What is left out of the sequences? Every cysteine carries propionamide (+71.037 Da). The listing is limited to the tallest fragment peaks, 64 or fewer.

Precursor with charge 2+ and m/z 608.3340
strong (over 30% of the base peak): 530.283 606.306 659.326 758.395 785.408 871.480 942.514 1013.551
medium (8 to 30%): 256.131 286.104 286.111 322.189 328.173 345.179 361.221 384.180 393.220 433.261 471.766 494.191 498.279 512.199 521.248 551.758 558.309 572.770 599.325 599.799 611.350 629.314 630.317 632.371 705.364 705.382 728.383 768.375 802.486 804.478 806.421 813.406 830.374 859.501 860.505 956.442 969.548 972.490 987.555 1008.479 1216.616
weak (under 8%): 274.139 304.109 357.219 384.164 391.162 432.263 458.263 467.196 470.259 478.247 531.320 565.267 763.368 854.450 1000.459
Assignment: TTAALVEHAFR (99%)
Modifications: none
Calculated mass: 1214.6408 Da
Source protein: Protein FAM81A (FAM81A, Q8TBF8)
Location: 43-53
Order taken from the database: F10-R11
Ions assigned: 871.480: y7; 758.395: y6; 1013.551: y9; 659.326: y5; 942.514: y8; 530.283: y4; 256.131: b3-H2O; 345.179: b4; 599.325: precursor-H2O++; 322.189: y2; 498.279: y9-H2O++; 393.220: y3; 471.766: y8++; 274.139: b3; 854.450: y7-NH3; 458.263: b5

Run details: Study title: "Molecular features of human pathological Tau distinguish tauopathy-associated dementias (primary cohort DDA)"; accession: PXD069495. Taxonomy: Homo sapiens. Protease: trypsin. The mass spectrometer was timsTOF Pro.